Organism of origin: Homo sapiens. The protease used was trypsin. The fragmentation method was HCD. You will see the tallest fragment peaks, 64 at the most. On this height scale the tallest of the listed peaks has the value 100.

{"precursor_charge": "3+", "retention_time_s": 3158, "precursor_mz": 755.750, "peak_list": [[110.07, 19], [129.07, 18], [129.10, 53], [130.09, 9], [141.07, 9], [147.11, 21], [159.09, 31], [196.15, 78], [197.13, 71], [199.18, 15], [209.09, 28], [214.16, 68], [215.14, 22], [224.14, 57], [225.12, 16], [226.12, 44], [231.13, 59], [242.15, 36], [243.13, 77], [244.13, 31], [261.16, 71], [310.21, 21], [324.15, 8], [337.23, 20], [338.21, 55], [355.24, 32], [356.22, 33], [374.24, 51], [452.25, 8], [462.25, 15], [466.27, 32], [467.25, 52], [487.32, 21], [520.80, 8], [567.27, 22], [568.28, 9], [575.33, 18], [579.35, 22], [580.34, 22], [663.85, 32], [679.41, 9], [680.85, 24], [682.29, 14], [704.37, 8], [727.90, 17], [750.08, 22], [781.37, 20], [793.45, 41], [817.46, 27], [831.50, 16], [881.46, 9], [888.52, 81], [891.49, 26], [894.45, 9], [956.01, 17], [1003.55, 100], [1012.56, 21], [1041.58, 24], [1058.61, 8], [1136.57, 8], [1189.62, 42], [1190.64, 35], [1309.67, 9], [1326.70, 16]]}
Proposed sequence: QLLELVDKHWN(+0.98)GSGSLLLNK, 99%
Mods: deamidation on N11
Monoisotopic mass: 2264.2165 Da
Backbone bonds with an ion: 13 of 19
Source protein: Leucine-rich repeat-containing protein 36 (LRRC36, Q1X8D7)
Protein positions: 531-550
Order not shown by the fragments: Q1-L2, L5-D7, S13-L16
Peak assignments:
- 110.07: imm(H)
- 129.10: y1-H2O
- 130.09: y1-NH3
- 147.11: y1
- 159.09: imm(W)
- 214.16: a2
- 215.14: internal LE-CO
- 224.14: b2-H2O
- 225.12: b2-NH3
- 242.15: b2
- 243.13: internal LE
- 244.13: y2-NH3
- 261.16: y2
- 324.15: internal HW
- 337.23: b3-H2O
- 338.21: b3-NH3
- 355.24: b3
- 356.22: internal LLE
- 374.24: y3
- 466.27: b4-H2O
- 467.25: b4-NH3
- 487.32: y4
- 567.27: internal DKHW
- 579.35: b5-H2O
- 580.34: b5-NH3
- 663.85: y12++
- 679.41: b6-NH3
- 680.85: b11-NH3++
- 727.90: y13++
- 750.08: precursor-NH3+++
- 793.45: b7-H2O
- 831.50: y8
- 881.46: b16-NH3++
- 888.52: y9
- 891.49: y16++
- 956.01: y17++
- 1003.55: y10
- 1012.56: y18++
- 1058.61: b9-H2O
- 1189.62: y11
- 1309.67: y12-NH3
- 1326.70: y12